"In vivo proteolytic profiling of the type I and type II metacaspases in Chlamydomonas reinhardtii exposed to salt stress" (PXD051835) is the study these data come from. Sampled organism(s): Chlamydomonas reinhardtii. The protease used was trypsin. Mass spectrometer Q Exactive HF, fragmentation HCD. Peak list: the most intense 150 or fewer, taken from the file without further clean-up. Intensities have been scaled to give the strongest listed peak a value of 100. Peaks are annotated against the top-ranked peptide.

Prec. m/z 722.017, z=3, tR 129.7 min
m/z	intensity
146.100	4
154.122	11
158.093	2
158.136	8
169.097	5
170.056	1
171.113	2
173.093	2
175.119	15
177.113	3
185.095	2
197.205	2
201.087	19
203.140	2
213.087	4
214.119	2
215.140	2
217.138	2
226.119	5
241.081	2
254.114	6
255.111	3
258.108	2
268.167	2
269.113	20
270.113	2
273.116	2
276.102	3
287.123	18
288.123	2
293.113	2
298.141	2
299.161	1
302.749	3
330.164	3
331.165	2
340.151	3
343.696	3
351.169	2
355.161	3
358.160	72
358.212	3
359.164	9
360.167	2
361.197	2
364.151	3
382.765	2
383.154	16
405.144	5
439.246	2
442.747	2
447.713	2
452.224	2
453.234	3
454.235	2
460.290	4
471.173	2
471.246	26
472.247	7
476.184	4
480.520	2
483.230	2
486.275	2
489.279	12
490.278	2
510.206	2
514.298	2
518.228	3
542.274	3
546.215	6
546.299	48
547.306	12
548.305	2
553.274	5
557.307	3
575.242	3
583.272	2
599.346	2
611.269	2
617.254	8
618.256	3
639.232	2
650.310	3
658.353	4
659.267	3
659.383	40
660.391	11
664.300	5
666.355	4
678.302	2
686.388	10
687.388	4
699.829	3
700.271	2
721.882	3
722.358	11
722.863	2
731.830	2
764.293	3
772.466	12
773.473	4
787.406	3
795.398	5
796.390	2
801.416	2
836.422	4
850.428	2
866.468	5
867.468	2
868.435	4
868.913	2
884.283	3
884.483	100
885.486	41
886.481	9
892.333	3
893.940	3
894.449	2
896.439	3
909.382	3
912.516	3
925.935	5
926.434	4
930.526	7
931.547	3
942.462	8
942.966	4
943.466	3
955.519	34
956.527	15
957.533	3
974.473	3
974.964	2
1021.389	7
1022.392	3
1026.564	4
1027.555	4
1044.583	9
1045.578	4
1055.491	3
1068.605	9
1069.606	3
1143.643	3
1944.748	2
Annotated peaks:
y1-17	158.093
y1	175.119
a3	226.119
b3	254.114
int. NGT-18	255.111
int. NGT	273.116
a4	355.161
int. AEY	364.151
b4	383.154
int. M(ox)QE	405.144
int. AM(ox)QE	476.184
y5	489.279
y5+i	490.278
b5	546.215
y6	546.299
y6+i	547.306
y6+2i	548.305
b6	617.254
b6+i	618.256
y7	659.383
y7+i	660.391
b7	764.293
y8	772.466
y8+i	773.473
b8	892.333
y10-18	912.516
y10	930.526
b9	1021.389
b9+i	1022.392
y11-18	1026.564
y11-17	1027.555
y11	1044.583
y11+i	1045.578
y12	1143.643
Assignment: (pyro)-QAAEYAM(ox)QEVNGTIIGGSAVR
Estimated confidence: firm, 99%
Modifications: cyclisation to pyroglutamate on the N-terminus and oxidation on M7; Elemental formula: C91H146N26O33S; Calculated monoisotopic mass: 2163.0266 Da; Explained intensity: 29%; Protein: RRM domain-containing protein (CHLRE_16g652900v5, A0A2K3CSY9); Residues: 165-185; Measured neutral mass: 2163.029 Da